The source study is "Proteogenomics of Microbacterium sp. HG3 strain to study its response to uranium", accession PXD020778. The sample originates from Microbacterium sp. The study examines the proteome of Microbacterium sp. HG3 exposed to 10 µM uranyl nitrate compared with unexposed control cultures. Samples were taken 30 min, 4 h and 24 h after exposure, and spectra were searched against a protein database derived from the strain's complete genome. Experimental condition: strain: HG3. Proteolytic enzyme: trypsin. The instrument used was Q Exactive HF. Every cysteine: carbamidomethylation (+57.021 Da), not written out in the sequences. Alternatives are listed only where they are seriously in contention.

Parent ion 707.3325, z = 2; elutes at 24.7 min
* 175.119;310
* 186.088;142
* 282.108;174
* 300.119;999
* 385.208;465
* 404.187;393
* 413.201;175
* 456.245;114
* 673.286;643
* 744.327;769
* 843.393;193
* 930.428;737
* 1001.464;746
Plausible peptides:
  PSDIASVAPGDGGDR	0.99
Modifications: none
Chemical formula: C57H92N18O24
Theoretical neutral mass: 1412.6532 Da
Explained intensity: 96%
Measured neutral mass: 1412.650 Da
Cleavage: one end was not made by the enzyme
Ions assigned:
* 175.119 = y1
* 282.108 = b3-H2O
* 300.119 = b3
* 385.208 = a4
* 404.187 = y4
* 413.201 = b4
* 673.286 = y7
* 744.327 = y8
* 843.393 = y9
* 930.428 = y10
* 1001.464 = y11